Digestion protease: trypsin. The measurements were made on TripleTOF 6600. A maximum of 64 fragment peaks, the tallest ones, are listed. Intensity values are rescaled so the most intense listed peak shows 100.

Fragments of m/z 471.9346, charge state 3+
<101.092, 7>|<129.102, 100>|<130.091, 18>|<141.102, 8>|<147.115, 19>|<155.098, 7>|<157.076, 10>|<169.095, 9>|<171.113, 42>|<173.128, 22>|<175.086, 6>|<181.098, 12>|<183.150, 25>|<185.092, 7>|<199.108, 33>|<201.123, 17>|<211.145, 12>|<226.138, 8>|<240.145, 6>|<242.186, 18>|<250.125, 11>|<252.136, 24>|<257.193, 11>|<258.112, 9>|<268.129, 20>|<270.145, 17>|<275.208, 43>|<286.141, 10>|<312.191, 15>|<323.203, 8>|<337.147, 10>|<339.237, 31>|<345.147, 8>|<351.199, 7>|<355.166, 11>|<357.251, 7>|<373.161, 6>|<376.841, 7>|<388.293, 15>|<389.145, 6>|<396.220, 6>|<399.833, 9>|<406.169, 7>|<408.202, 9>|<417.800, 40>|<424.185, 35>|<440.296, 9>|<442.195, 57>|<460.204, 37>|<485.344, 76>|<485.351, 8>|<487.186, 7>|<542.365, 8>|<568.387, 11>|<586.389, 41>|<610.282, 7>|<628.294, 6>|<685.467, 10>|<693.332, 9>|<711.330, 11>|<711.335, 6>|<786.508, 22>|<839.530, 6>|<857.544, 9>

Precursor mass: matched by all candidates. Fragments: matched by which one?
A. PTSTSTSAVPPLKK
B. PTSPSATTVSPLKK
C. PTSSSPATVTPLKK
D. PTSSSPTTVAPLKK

Candidate C. Matched b and y ions per candidate: 7 for A, 6 for B, 12 for C and 8 for D.

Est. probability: 99%
Peak annotations: 129.102 (y1-H2O), 147.115 (y1), 171.113 (a2), 173.128 (int(TV-CO)), 181.098 (b2-H2O), 183.150 (int(PL-CO)), 185.092 (int(SP)), 199.108 (b2), 201.123 (int(TV)), 211.145 (int(PL)), 242.186 (int(LK)), 252.136 (int(PAT-H2O)), 268.129 (b3-H2O), 270.145 (int(PAT)), 275.208 (y2), 286.141 (b3), 312.191 (int(TPL)), 339.237 (int(PLK)), 355.166 (b4-H2O), 388.293 (y3), 442.195 (b5-H2O), 460.204 (b5), 485.344 (y4), 568.387 (y5-H2O), 586.389 (y5), 610.282 (b7-H2O), 628.294 (b7), 685.467 (y6), 711.330 (b8-H2O), 786.508 (y7), 839.530 (y8-H2O), 857.544 (y8)